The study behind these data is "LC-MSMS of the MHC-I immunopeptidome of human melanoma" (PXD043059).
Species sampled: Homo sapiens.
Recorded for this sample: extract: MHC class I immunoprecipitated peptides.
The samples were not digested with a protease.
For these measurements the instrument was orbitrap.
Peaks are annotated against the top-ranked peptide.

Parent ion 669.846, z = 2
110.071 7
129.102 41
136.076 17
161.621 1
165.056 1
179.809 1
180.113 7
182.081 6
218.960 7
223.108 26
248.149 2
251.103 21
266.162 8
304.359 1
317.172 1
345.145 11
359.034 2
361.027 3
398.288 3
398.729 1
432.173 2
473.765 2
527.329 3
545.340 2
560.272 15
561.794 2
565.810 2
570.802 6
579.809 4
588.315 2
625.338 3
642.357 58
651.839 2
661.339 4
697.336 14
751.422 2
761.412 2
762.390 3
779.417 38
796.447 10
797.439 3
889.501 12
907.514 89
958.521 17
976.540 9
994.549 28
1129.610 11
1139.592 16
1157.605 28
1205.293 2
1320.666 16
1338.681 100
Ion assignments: {"182.081": "y1+", "345.145": "y2+", "432.173": "y3+", "560.272": "y4+", "697.336": "y5+", "398.288": "b3+", "527.329": "b4+", "642.357": "b5+", "779.417": "b6+", "907.514": "b7+", "994.549": "b8+", "1157.605": "b9+", "625.338": "b5-NH3+", "761.412": "b6-H2O+", "762.390": "b6-NH3+", "889.501": "b7-H2O+", "976.540": "b8-H2O+", "1139.592": "b9-H2O+", "570.802": "b9-NH3++", "751.422": "a6+", "1129.610": "a9+", "661.339": "precursor-NH3++", "1338.681": "precursor+", "223.108": "SY-CO internal", "251.103": "SY internal", "266.162": "HK internal", "110.071": "H immonium", "136.076": "Y immonium"}
First choice: KIREDHKSYY (prob. 99%)
Mods: none; Molecular formula: C60H91N17O18; Calculated mass: 1337.6728 Da; Intensity explained: 81%; Bond coverage: 7 of 9; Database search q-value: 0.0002; Source protein: Mitochondrial Rho GTPase 1 (RHOT1, Q8IXI2); Location: 448-457; Neutral mass: 1337.677 Da; Stretches of unproven order: K1-R3